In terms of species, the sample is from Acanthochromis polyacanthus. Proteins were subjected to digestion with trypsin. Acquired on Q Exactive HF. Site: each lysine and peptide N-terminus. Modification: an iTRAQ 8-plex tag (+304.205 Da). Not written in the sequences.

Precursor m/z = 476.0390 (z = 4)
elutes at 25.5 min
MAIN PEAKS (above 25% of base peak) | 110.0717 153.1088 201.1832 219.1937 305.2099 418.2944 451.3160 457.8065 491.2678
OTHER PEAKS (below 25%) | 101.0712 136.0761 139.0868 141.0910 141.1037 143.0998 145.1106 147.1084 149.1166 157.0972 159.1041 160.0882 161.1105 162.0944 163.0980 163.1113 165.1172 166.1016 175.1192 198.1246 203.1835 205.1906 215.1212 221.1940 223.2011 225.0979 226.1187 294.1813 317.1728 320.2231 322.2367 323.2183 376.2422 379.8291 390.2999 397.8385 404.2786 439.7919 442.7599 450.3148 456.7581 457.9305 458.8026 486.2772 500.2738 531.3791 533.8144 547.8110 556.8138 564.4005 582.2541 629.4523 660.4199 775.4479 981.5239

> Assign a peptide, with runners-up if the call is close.
ILEDHSLPQIK
Probability correct: 0.99

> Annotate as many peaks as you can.
101.07 is Q immonium, 110.07 is H immonium, 305.21 is cleaved tag, 390.30 is a1, 418.29 is b1, 451.32 is y1, 456.76 is b5(2+), 491.27 is b6-H2O(2+), 500.27 is b6(2+), 531.38 is b2, 547.81 is b7-H2O(2+), 556.81 is b7(2+), 564.40 is y2, 660.42 is b3, 775.45 is b4, 981.52 is b6-H2O

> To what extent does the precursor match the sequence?
The mass error is +1.4 ppm, as the calculated m/z is 476.0384.

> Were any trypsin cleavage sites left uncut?
None.

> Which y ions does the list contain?
y1 and y2.